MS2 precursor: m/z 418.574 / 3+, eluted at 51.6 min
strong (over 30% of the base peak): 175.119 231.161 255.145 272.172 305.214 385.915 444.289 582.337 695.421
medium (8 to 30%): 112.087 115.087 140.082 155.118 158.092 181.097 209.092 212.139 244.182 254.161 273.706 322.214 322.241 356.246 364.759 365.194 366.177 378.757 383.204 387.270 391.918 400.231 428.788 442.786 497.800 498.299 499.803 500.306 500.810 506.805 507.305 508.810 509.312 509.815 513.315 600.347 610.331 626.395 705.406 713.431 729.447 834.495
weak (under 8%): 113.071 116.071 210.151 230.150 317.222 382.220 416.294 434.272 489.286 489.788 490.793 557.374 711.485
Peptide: [TMTpro]-RLS[Phospho]LQPR
Estimated confidence: 0.99
Not ruled out: none found
Modifications: a TMTpro tag on the N-terminus and phosphorylation on S3; Cleavages seen: 5 of 6; Organism: Homo sapiens; Measured neutral mass: 1252.700 Da
Labelled peaks:
112.087  immonium R-NH3
158.092  y1-NH3
175.119  y1
231.161  b1²⁺
254.161  y2-H2O
255.145  y2-NH3
272.172  y2
305.214  whole tag
322.214  b3-H3PO4²⁺
378.757  b4-H3PO4²⁺
382.220  y3-H2O
383.204  y3-NH3
385.915  prec-H3PO4³⁺
400.231  y3
442.786  b5-H3PO4²⁺
513.315  y4
557.374  b2-NH3
582.337  y5-H3PO4
695.421  y6-H3PO4

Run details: Sampled organism(s): Homo sapiens. Recorded for this sample: material: cortical organoids. The proteins had been digested by trypsin. Instrument: Orbitrap Fusion Lumos, HCD.